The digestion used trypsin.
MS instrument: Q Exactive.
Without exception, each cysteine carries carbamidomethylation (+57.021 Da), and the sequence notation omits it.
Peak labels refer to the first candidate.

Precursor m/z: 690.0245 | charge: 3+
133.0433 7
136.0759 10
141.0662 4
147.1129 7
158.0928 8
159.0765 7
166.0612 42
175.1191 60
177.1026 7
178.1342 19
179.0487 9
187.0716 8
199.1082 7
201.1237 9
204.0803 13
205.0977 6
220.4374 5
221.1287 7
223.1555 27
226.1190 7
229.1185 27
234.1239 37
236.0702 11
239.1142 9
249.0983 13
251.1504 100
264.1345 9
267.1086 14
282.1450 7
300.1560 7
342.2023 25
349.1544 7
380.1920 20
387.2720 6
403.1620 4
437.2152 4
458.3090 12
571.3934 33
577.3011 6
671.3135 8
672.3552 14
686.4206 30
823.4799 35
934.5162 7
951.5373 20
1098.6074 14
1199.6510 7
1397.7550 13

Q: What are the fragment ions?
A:
158.09: y1-NH3
159.08: internal-EG-CO
175.12: y1
177.10: internal-GF-CO
187.07: internal-EG
199.11: internal-PT
201.12: internal-DL-CO
205.10: internal-GF
223.16: a2
229.12: internal-DL
239.11: internal-HE-CO
249.10: internal-HE-H2O
251.15: b2
267.11: internal-HE
282.15: internal-PTT-H2O
300.16: internal-PTT
380.19: b3
387.27: y3
437.22: b4
458.31: y4
571.39: y5
671.31: b6
686.42: y6
823.48: y7
934.52: y8-NH3
951.54: y8
1098.61: y9
1199.65: y10
1397.76: y12

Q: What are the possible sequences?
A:
- LHEGFSPTTFQHDLALVR (confidence 0.99)

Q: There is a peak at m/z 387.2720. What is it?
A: It is y3 at m/z 387.2720: the last 3 residues (LVR), charge 1+.

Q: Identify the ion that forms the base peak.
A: m/z 251.1504 is identified as b2, representing the first 2 residues (LH), charge 1+.

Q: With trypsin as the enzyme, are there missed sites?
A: None present.

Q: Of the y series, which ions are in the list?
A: y1, y3, y4, y5, y6, y7, y8, y9, y10 and y12.